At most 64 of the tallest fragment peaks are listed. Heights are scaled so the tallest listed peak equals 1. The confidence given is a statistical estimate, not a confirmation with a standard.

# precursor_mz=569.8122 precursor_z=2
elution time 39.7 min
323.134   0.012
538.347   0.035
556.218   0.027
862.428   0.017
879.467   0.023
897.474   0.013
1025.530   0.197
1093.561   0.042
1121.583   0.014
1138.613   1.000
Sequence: [Gln->pyro-Glu]-QPNMRLRQL
Estimated confidence: favoured
Next best: LQTISLLGYM [outside chance]
Explained peaks (first sequence):
323.134   0.012 (b3)
538.347   0.035 (?)
556.218   0.027 (?)
862.428   0.017 (b7-NH3)
879.467   0.023 (b7)
897.474   0.013 (?)
1025.530   0.197 (?)
1093.561   0.042 (?)
1121.583   0.014 (?)
1138.613   1.000 (precursor)

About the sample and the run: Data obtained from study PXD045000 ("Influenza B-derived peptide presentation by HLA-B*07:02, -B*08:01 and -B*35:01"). The sample was prepared from Homo sapiens. The sample: strain: C1R.B*07:02; material: B-lymphoblastoid cells; genotype: transfected with HLA-B*07:02; treatment: uninfected; extract: HLA class I peptides immunopurified with W6/32 antibody; fraction: pool 5. The peptides were not produced by a protease digestion step. Analysis was carried out on Q Exactive.